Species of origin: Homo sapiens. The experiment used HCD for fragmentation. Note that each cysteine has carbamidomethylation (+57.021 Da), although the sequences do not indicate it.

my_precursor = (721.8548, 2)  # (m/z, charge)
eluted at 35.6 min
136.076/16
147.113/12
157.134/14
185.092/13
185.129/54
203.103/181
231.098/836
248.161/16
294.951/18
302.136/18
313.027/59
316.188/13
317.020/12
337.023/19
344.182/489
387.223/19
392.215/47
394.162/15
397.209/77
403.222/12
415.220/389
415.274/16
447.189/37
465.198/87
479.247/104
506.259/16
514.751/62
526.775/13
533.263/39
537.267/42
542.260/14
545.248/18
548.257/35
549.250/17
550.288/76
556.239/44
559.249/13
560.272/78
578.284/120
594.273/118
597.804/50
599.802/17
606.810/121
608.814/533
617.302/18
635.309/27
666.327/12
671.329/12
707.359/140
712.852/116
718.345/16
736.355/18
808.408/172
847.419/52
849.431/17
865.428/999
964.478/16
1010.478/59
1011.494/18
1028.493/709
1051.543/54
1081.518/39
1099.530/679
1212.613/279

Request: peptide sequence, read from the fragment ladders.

The precursor ion (m/z 721.8548, charge 2+) has a neutral mass of 1441.695 Da.

The y-ion series, read from the C-terminus, with a start of 19.018 (water plus a proton):
y1 147.113: +128.095 = K
y2 248.161: +101.048 = T
y4 392.215: +144.054 = a gap that could be G + S
y5 479.247: +87.032 = S
y6 594.273: +115.026 = D
y7 707.359: +113.086 = L/I
y8 808.408: +101.049 = T
y9 865.428: +57.020 = G
y10 1028.493: +163.065 = Y
y11 1099.530: +71.037 = A
y12 1212.613: +113.083 = L/I
Final y -> MH+: 230.09 = a gap that could be E + T, or M + V

b series | from N-terminus | start H+ (1.007):
b2 231.098: +230.091 = a gap that could be E + T, or M + V
b3 344.182: +113.084 = L/I
b4 415.220: +71.038 = A
b5 578.284: +163.064 = Y
b6 635.309: +57.025 = G
b7 736.355: +101.046 = T
b8 849.431: +113.076 = L/I

These steps get as far as (230.091 Da)LAYGTLDS(144.054 Da)TK, leaving the gaps open. Mass does not tell L from I, so L stands for either.

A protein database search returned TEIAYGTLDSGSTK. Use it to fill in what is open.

TE weighs 230.090, for the gap of 230.091.
GS weighs 144.053, for the gap of 144.054.
The whole peptide comes to 1441.694 Da, against 1441.695 measured.

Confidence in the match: very high
Ion assignments:
- 136.076: imm. Y
- 147.113: y1+
- 157.134: internal IA-CO
- 185.129: internal IA
- 203.103: a2+
- 231.098: b2+
- 248.161: y2+
- 316.188: a3+
- 344.182: b3+
- 387.223: a4+
- 392.215: y4+
- 397.209: b4-H2O+
- 415.220: b4+
- 479.247: y5+
- 514.751: y10++
- 550.288: a5+
- 560.272: b5-H2O+
- 578.284: b5+
- 594.273: y6+
- 597.804: y12-H2O++
- 606.810: y12++
- 635.309: b6+
- 671.329: y13++
- 707.359: y7+
- 712.852: p-H2O++
- 718.345: b7-H2O+
- 736.355: b7+
- 808.408: y8+
- 847.419: y9-H2O+
- 849.431: b8+
- 865.428: y9+
- 1010.478: y10-H2O+
- 1028.493: y10+
- 1081.518: y11-H2O+
- 1099.530: y11+
- 1212.613: y12+